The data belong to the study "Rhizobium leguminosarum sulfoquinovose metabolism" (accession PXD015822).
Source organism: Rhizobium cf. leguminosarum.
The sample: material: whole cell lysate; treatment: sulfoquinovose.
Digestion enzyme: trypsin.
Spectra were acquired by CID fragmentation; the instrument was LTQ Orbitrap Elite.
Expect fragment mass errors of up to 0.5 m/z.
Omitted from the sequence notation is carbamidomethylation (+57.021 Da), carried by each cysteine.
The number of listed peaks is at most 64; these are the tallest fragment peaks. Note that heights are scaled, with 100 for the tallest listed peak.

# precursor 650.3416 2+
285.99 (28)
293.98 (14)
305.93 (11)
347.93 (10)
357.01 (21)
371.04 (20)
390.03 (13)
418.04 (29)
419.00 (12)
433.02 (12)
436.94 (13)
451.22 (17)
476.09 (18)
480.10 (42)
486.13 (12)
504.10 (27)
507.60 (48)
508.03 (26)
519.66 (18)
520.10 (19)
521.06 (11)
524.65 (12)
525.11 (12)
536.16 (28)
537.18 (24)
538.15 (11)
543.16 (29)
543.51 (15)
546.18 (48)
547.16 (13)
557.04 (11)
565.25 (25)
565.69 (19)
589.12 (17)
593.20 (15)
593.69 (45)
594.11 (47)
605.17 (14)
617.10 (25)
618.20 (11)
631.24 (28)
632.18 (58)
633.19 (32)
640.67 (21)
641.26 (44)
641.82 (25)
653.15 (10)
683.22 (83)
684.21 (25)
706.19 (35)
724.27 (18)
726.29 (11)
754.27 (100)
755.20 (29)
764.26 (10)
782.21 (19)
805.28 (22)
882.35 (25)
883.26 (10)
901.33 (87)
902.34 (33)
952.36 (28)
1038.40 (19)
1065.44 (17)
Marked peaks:
* 418.04 = y4
* 683.22 = y6
* 754.27 = y7
* 901.33 = y8
* 451.22 = y8(2+)
* 507.60 = y9(2+)
* 565.25 = y10(2+)
* 594.11 = y11(2+)
* 285.99 = b3
* 882.35 = b8
* 1038.40 = b10
* 371.04 = a4
* 726.29 = a7
* 546.18 = y5 or b5
* 641.26 = precursor-H2O(2+)
* 684.21 = y6 M+1
* 755.20 = y7 M+1
* 883.26 = b8 M+1
* 902.34 = y8 M+1
Best match: IGDIFAHQGVSR (99%)
Modifications: none
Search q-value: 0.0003
Protein match: Phosphopentomutase (deoB, A0A179BS83)
Location: 259-270
Measured neutral mass: 1298.669 Da
Stretches of unproven order: H7-Q8, G9-V10, S11-R12